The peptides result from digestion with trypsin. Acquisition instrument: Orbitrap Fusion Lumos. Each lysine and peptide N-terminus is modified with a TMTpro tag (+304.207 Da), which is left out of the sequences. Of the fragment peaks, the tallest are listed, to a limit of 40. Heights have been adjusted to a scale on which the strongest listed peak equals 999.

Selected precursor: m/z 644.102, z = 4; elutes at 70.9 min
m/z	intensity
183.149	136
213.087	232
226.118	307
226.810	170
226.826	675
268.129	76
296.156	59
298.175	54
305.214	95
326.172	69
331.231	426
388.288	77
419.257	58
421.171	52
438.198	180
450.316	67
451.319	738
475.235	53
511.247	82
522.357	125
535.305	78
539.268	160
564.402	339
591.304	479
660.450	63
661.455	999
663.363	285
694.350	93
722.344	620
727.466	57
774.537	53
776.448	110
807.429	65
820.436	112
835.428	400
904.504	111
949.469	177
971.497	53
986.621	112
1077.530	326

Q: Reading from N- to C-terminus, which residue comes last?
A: K, lysine.

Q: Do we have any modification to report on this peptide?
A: No, none to report.

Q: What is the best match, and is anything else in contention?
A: NGDMLNQPSTPQPDIPLK
Confidence: confident, 99%

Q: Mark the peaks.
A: internal PD 213.09, internal QP 226.12, whole tag 305.21, internal PDI 326.17, y3^2+ 331.23, b1 419.26, internal PQPD 438.20, y1 451.32, internal PSTPQ 511.25, y2 564.40, b3 591.30, y3 661.46, a4 694.35, b4 722.34, y4 774.54, a5 807.43, b5 835.43, b6 949.47, y6 986.62, b7 1077.53